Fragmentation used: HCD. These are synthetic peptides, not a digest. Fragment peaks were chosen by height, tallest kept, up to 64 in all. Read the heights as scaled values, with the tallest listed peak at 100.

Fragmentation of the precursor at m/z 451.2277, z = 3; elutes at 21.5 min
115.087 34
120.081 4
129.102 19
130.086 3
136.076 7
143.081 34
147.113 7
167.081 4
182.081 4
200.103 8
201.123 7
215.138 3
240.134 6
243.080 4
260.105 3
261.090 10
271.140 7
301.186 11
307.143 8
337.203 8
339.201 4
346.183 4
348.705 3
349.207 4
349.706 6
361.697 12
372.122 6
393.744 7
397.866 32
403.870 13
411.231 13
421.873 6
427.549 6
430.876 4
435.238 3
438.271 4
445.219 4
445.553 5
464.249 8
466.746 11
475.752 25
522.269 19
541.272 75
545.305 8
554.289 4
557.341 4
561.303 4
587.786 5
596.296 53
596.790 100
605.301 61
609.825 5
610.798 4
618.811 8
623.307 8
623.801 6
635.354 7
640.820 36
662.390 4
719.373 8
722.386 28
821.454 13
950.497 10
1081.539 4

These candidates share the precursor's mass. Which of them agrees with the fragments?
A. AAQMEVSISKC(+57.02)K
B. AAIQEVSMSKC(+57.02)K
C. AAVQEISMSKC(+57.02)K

AAQMEVSISKC(+57.02)K, listed as A. b and y ions that find a matching peak: 17 for A, 7 for B and 7 for C.

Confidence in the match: 99%
Fragment ions:
a2+: 115.087
y1-H2O+: 129.102
y1-NH3+: 130.086
b2+: 143.081
y1+: 147.113
int. AQ: 200.103
int. SI: 201.123
int. ME-H2O: 243.080
int. QM: 260.105
int. ME: 261.090
b3+: 271.140
y2+: 307.143
y6++: 361.697
y10+++: 403.870
y7++: 411.231
y11+++: 427.549
y3+: 435.238
prec-NH3+++: 445.553
y8-H2O++: 466.746
y8++: 475.752
y4+: 522.269
y9++: 541.272
y10-H2O++: 596.296
y10-NH3++: 596.790
y10++: 605.301
y5+: 635.354
y11++: 640.820
y6+: 722.386
y7+: 821.454
y8+: 950.497
y9+: 1081.539